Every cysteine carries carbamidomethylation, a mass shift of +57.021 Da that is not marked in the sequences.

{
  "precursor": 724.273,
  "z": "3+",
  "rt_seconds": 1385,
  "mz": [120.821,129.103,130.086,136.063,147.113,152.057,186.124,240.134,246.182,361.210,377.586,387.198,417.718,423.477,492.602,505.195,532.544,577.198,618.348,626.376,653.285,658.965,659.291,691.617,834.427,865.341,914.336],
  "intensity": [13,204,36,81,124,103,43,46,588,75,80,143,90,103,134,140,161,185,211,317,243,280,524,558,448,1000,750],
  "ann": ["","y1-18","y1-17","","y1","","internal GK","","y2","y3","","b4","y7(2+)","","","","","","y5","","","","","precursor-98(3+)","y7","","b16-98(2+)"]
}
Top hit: SGKNS[+79.9663]QEDS[+79.9663]EDSEEKDVK
Match probability: 60%
Other possibilities: S[+79.9663]GKNSQEDS[+79.9663]EDSEEKDVK [15%]; S[+79.9663]GKNS[+79.9663]QEDSEDSEEKDVK [15%]; another sequence or form [10%]
The site of the modification is ambiguous.
Neutral mass: 2169.797 Da

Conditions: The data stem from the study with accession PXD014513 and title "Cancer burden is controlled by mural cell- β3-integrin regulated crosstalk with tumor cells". The sample was obtained from Mus musculus. Sample conditions: extract: TiO2 phosphopeptide enrichment. Enzyme used for proteolysis: trypsin. Which instrument? Q Exactive Plus.